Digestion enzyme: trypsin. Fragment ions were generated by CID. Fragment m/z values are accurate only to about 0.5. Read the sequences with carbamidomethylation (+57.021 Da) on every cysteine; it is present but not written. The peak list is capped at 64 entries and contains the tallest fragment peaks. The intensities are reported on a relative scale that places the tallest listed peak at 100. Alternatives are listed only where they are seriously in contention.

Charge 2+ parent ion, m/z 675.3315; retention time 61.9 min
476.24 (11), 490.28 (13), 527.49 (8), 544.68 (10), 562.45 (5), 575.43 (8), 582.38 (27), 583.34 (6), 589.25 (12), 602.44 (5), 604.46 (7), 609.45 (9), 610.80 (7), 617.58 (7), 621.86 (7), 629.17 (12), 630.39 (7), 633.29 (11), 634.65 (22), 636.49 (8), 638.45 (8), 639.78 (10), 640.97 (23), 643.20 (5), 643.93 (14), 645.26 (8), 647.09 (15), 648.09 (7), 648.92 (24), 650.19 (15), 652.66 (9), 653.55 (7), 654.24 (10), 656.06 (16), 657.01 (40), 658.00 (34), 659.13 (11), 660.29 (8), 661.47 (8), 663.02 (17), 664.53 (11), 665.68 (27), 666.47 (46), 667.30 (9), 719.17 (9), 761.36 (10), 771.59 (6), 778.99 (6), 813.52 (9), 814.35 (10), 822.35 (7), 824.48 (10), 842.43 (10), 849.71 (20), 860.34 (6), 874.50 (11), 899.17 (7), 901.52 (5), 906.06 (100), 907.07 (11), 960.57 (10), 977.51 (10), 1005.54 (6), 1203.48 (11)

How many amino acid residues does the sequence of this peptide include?
Residue count: 12.

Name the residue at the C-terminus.
Lysine, symbol K.

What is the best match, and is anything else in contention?
#1 DAWDTSVVSEIK [99%]

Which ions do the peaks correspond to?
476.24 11 y4
490.28 13 none
527.49 8 none
544.68 10 none
562.45 5 none
575.43 8 y5
582.38 27 y10++
583.34 6 none
589.25 12 b5
602.44 5 none
604.46 7 none
609.45 9 none
610.80 7 none
617.58 7 none
621.86 7 none
629.17 12 none
630.39 7 none
633.29 11 none
634.65 22 none
636.49 8 none
638.45 8 none
639.78 10 none
640.97 23 none
643.20 5 none
643.93 14 none
645.26 8 none
647.09 15 none
648.09 7 none
648.92 24 none
650.19 15 none
652.66 9 none
653.55 7 none
654.24 10 none
656.06 16 none
657.01 40 none
658.00 34 none
659.13 11 none
660.29 8 none
661.47 8 none
663.02 17 none
664.53 11 none
665.68 27 none
666.47 46 prec-H2O++
667.30 9 none
719.17 9 none
761.36 10 y7
771.59 6 none
778.99 6 none
813.52 9 none
814.35 10 none
822.35 7 none
824.48 10 none
842.43 10 none
849.71 20 none
860.34 6 none
874.50 11 b8
899.17 7 none
901.52 5 none
906.06 100 none
907.07 11 none
960.57 10 y9-NH3
977.51 10 y9
1005.54 6 none
1203.48 11 b11